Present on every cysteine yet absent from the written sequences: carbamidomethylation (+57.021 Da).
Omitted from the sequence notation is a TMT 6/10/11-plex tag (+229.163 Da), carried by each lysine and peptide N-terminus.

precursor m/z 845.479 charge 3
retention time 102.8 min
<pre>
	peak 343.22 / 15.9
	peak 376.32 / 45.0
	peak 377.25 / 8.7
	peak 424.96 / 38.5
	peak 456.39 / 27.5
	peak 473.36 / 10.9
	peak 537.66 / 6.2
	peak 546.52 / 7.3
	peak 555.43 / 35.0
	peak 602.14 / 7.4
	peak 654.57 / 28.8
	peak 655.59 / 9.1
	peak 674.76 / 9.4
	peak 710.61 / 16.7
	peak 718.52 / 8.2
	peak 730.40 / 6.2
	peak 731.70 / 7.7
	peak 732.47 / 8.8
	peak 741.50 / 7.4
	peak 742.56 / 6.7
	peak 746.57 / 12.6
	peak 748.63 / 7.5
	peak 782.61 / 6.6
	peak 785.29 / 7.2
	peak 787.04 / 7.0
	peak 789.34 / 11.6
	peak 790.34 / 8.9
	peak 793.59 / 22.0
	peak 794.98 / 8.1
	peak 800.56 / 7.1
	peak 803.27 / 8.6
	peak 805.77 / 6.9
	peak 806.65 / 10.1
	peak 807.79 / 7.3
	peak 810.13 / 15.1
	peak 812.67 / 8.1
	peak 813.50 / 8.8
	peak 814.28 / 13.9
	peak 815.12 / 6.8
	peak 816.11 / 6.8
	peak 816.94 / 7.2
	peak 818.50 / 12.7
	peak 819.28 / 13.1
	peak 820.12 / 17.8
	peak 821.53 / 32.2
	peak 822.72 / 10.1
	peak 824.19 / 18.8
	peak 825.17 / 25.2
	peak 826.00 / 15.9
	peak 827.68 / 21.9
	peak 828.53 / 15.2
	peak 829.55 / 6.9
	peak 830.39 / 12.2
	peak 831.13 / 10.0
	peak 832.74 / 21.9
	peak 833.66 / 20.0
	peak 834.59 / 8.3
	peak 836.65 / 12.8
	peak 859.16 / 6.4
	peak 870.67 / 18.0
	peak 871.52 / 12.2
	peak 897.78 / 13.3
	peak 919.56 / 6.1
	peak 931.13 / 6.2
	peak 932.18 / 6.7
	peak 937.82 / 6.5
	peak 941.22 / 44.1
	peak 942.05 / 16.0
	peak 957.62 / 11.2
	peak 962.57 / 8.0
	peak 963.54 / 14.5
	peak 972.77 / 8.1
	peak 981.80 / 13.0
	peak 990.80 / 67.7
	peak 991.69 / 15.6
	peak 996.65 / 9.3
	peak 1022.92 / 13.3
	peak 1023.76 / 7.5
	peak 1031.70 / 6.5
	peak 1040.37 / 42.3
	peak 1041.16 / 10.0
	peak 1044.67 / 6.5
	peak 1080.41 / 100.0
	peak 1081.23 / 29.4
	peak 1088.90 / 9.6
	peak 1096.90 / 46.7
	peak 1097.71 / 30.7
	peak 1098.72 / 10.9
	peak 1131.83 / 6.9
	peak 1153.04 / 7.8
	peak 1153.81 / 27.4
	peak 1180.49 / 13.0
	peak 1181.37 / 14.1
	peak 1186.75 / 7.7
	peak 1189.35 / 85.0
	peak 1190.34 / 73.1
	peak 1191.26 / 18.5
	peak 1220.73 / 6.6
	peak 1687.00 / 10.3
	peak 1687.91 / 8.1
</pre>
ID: LLVVSESSAAQEQDKDK
How sure: 99%
Chemical formula: C101[13C]12H191N24[15N]3O37
Bonds covered: 16 of 16
From protein: A-kinase anchor protein 13 (AKAP13, Q12802)
Taxon: Homo sapiens
Ions assigned: 376.32 is y1, 424.96 is y3 2+, 963.54 is y4, 546.52 is y5 2+, 1220.73 is y6, 710.61 is y8 2+, 789.34 is y10 2+, 897.78 is y12 2+, 941.22 is y13 2+, 990.80 is y14 2+, 1040.37 is y15 2+, 1096.90 is y16 2+, 343.22 is b1, 456.39 is b2, 555.43 is b3, 654.57 is b4, 741.50 is b5, 870.67 is b6, 957.62 is b7, 1044.67 is b8, 1186.75 is b10, 1687.00 is b14, 1022.92 is b15 2+, 1080.41 is b16 2+, 473.36 is y2-H2O, 932.18 is y13-H2O 2+, 377.25 is y1 isotope, 655.59 is b4 isotope, 871.52 is b6 isotope, 1687.91 is b14 isotope

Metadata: Source species: Homo sapiens. Digested with trypsin. Fragmentation: CID; instrument: Orbitrap Fusion. The fragment scans are low resolution (about ±0.5 m/z).